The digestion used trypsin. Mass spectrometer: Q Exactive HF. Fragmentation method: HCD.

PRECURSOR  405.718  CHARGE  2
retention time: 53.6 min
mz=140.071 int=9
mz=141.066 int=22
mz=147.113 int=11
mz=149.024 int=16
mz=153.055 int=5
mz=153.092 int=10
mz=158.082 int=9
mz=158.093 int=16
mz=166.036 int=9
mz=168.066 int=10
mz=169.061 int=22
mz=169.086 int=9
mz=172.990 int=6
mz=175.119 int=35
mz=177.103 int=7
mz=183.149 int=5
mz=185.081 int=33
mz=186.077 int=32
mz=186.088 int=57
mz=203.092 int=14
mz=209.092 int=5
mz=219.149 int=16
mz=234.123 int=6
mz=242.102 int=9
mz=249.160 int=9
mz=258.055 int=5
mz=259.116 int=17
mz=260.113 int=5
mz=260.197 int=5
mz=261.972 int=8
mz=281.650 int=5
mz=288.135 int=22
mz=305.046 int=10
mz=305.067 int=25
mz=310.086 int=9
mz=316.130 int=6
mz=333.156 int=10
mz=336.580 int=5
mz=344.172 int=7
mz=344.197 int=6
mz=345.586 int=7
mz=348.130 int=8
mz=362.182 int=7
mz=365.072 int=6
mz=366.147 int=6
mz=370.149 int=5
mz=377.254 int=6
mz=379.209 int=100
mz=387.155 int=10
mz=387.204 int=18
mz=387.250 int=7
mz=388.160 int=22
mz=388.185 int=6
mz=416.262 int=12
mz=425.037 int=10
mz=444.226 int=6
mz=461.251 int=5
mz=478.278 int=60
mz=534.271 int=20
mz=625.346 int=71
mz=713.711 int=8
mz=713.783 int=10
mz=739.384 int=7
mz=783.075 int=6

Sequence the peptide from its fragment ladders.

Given a precursor m/z of 405.718 and a charge of 2+, the neutral mass equals 809.421 Da.

We read the y series from the C-terminus, starting from water plus a proton (19.018):
y1 175.119: +156.101 = R
y3 379.209: +204.090 = a gap, perhaps F + G
y4 478.278: +99.069 = V
y5 625.346: +147.068 = F
y6 739.384: +114.038 = N
From: last y ion; to: whole peptide (MH+); difference: 71.04 = A

Stepping through the b ions from the N-terminus, beginning from a proton (1.007):
b2 186.088: +185.081 = a gap, perhaps A + N, or G + Q
b3 333.156: +147.068 = F

So far the sequence reads ANFV{204.090}R, with masses in place of the unread parts.

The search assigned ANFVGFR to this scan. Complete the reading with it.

GF weighs 204.090, for the gap of 204.090.
Whole peptide: calculated 809.418 Da, measured 809.421.

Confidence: firm, 99%
Marked peaks: 175.119 [y1], 379.209 [y3], 478.278 [y4], 625.346 [y5], 739.384 [y6], 186.088 [b2], 333.156 [b3], 362.182 [y3-NH3], 461.251 [y4-NH3], 169.061 [b2-NH3], 316.130 [b3-NH3], 158.093 [a2]